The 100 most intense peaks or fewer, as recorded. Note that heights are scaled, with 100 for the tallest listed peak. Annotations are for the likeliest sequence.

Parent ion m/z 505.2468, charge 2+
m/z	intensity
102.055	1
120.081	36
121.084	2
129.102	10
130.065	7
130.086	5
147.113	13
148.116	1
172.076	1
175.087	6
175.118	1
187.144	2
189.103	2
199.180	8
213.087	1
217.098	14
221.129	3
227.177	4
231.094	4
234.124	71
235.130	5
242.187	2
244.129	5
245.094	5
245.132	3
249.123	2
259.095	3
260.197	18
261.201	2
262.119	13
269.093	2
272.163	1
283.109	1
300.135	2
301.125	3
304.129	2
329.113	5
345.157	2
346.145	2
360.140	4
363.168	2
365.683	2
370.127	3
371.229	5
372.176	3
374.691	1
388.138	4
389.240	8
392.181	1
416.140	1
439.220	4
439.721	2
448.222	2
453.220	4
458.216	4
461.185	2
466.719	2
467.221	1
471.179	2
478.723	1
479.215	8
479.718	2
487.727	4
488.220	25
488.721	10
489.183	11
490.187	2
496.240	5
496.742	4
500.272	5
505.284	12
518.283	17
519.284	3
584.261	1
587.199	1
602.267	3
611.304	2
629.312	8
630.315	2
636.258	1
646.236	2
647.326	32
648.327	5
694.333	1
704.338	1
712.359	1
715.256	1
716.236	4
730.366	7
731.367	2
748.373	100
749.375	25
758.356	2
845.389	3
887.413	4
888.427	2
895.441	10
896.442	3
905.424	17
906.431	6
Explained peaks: 147.113 is y1, 260.197 is y2, 389.240 is y3, 518.283 is y4, 647.326 is y5, 748.373 is y6, 374.691 is y6^2+, 895.441 is y7, 448.222 is y7^2+, 262.119 is b2, 363.168 is b3, 129.102 is y1-18, 130.086 is y1-17, 242.187 is y2-18, 371.229 is y3-18, 500.272 is y4-18, 629.312 is y5-18, 730.366 is y6-18, 365.683 is y6-18^2+, 439.220 is y7-18^2+, 245.094 is b2-17, 345.157 is b3-18, 234.124 is a2, 496.240 is p-18^2+, 221.129 is internal-FT-28, 249.123 is internal-FT, 259.095 is internal-EE, 360.140 is internal-TEE, 370.127 is internal-EEE-18, 372.176 is internal-EEL, 388.138 is internal-EEE, 489.183 is internal-TEEE, 102.055 is E immonium, 120.081 is F immonium, 121.084 is F immonium 13C, 148.116 is y1 13C, 235.130 is a2 13C, 261.201 is y2 13C, 439.721 is y7-18^2+ 13C, 490.187 is internal-TEEE 13C, 496.742 is p-18^2+ 13C, 519.284 is y4 13C, 630.315 is y5-18 13C, 648.327 is y5 13C, 731.367 is y6-18 13C, 749.375 is y6 13C, 896.442 is y7 13C
Sequence: NFTEEELK (99%)
Modified residues: none; Elemental formula: C44H68N10O17; Matched intensity: 69%; Measured neutral mass: 1008.479 Da

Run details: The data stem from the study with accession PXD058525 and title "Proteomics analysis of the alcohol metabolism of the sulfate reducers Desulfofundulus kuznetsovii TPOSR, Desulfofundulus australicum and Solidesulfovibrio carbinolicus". Conditions of this sample: organism: Desulfofundulus kuznetsovii; strain: TPOSR; material: cells; genotype: wild type; treatment: electron donor: lactate (control); dose: 20 mM; time: mid-exponential phase; setting: 55 °C. The proteins underwent trypsin digestion. Instrument used: Orbitrap Exploris 480. Fragmentation used: HCD.